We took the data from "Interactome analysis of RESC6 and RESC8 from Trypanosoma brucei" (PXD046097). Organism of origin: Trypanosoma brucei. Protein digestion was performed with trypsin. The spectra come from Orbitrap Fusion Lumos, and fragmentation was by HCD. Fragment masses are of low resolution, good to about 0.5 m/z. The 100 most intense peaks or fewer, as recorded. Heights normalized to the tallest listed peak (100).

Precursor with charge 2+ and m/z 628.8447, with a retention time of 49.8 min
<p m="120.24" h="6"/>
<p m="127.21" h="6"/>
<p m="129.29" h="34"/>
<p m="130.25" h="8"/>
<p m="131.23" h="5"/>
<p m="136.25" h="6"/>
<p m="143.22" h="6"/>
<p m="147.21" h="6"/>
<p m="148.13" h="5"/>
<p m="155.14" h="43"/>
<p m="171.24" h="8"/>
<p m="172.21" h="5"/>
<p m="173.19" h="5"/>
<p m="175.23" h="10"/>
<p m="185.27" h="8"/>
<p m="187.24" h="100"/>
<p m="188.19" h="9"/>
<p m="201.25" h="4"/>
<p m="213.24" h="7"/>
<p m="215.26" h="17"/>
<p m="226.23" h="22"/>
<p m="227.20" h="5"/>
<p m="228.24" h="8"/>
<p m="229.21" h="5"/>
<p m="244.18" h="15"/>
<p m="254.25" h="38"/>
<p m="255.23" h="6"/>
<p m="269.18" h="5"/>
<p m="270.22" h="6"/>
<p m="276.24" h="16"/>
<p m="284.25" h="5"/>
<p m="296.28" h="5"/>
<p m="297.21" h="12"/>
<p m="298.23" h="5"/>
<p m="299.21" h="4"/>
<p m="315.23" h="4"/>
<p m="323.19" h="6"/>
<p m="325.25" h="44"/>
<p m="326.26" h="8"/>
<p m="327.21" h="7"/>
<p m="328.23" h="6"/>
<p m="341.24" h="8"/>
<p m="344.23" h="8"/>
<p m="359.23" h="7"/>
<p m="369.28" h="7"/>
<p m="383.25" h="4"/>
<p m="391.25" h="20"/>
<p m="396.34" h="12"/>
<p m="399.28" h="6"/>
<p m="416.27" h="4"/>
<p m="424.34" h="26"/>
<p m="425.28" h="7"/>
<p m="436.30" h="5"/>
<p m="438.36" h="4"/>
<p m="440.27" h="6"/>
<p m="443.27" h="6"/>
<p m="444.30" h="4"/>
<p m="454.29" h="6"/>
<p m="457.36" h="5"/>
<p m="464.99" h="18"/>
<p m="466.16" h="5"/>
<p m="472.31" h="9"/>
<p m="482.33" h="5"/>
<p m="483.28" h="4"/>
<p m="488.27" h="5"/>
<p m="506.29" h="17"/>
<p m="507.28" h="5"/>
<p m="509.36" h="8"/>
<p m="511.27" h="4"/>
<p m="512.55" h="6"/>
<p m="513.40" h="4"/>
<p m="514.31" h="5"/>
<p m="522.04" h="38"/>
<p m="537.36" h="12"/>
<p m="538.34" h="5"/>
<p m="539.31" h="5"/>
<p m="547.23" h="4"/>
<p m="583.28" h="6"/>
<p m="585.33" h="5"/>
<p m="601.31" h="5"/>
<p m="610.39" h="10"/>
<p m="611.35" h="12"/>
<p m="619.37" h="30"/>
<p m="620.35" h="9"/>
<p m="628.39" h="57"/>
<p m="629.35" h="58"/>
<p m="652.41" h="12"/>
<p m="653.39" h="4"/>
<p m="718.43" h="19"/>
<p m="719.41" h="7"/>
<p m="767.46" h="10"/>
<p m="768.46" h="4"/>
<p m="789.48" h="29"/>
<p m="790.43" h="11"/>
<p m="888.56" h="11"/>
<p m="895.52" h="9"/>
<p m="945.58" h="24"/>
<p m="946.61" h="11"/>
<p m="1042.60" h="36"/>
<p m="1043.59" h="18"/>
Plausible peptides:
1) TLPGVAVLDDKE	0.99
Chemical formula: C55H93N13O20 | Mass error: +7.0 ppm | Matched intensity: 37% | Cleavages seen: 10 of 11
Assigned peaks:
148.13 → y1
187.24 → a2
215.26 → b2
276.24 → y2
284.25 → a3
341.24 → a4
369.28 → b4
391.25 → y3
440.27 → a5
488.27 → y4-H2O
506.29 → y4
507.28 → y4 M+1
522.04 → y10++
539.31 → b6
601.31 → y5-H2O
619.37 → y5
620.35 → y5 M+1
718.43 → y6
719.41 → y6 M+1
789.48 → y7
790.43 → y7 M+1
888.56 → y8
945.58 → y9
946.61 → y9 M+1
1042.60 → y10
1043.59 → y10 M+1